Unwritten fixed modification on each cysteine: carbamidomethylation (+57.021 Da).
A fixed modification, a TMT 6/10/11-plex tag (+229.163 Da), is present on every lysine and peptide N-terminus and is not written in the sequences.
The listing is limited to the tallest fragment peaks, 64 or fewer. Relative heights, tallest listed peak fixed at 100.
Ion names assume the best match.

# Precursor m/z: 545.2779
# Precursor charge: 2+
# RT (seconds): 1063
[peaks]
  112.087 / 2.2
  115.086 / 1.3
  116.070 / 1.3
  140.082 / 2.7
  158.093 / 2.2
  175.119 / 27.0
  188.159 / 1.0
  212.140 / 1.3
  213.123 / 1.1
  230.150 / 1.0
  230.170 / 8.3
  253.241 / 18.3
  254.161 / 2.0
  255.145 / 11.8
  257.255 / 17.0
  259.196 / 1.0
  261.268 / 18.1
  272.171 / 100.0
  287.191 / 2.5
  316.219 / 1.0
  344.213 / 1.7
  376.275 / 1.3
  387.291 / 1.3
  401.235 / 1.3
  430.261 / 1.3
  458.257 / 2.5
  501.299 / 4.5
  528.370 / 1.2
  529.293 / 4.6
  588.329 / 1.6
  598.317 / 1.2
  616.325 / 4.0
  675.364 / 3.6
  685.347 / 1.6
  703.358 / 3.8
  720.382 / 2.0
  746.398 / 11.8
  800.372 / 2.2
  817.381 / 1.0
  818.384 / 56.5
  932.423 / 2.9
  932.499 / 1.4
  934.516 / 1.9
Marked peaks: 112.087 = R-NH3 immonium, 158.093 = y1-NH3, 175.119 = y1, 230.170 = intact tag, 254.161 = y2-H2O, 255.145 = y2-NH3, 259.196 = a1, 272.171 = y2, 287.191 = b1, 316.219 = a2, 344.213 = b2, 401.235 = b3, 430.261 = a4, 458.257 = b4, 501.299 = a5, 529.293 = b5, 588.329 = a6, 598.317 = b6-H2O, 616.325 = b6, 675.364 = a7, 685.347 = b7-H2O, 703.358 = b7, 800.372 = b8-H2O, 818.384 = b8
Candidate peptides: {"GGGGASSDPR": "almost certain"}
Molecular formula: C40[13C]4H73N14[15N]O17; Precursor error: -0.1 ppm; Cleavages seen: 9 of 9; Protein match: Wiskott-Aldrich syndrome protein (MGAL_10B032976, A0A8B6BI43); Location: 563-572; Taxon: Mytilus galloprovincialis; Observed mass: 1088.541 Da; Residues whose order the peaks leave open: none

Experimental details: Sample species: Mytilus galloprovincialis. Sample details: run type: fraction series; material: gills; mixed conditions: control, solvent control (acetone) and TDCPP 10 µg/L at 7 and 28 days; extract: high pH reversed-phase peptide fraction; fraction: fraction 1. Peptides were generated by digestion with trypsin. Mass spectrometer used: LTQ Orbitrap Elite.